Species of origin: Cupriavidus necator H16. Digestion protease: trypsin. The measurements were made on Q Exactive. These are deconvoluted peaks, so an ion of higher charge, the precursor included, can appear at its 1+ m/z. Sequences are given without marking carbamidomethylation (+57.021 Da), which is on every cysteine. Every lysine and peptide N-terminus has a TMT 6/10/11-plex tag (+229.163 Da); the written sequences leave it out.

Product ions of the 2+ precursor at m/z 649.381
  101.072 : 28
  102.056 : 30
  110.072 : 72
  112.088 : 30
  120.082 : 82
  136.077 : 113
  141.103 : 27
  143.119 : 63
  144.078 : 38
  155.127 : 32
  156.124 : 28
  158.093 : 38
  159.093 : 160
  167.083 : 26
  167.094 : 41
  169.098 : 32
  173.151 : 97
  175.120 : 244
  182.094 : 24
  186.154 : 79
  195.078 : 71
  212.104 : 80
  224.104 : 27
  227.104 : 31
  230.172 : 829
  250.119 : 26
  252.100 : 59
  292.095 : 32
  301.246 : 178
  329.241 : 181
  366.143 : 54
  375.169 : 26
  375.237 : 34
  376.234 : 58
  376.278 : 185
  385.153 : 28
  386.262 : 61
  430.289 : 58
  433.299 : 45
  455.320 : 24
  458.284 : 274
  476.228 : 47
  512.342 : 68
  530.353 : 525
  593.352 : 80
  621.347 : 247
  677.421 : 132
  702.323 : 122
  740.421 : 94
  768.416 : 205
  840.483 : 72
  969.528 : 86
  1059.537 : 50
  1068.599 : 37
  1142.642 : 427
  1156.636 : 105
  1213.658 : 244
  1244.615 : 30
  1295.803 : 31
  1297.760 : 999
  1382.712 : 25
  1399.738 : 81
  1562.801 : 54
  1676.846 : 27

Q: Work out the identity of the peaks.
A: 376.278 = y1 +K | 433.299 = y2 +G | 530.353 = y3 +P | 677.421 = y4 +F | 840.483 = y5 +Y | 969.528 = y6 +E | 329.241 = b1 +V | 458.284 = b2 +E | 621.347 = b3 +Y | 768.416 = b4 +F | 512.342 = y3-H2O | 301.246 = a1 | 430.289 = a2 | 593.352 = a3 | 740.421 = a4 | 1297.760 = precursor | 102.056 = imm(E) | 120.082 = imm(F) | 136.077 = imm(Y) | 230.172 = whole tag

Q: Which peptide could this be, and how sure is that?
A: VEYFPGK (0.99)

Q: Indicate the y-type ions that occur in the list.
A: y1, y2, y3, y4, y5 and y6.

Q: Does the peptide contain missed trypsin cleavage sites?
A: No missed cleavages.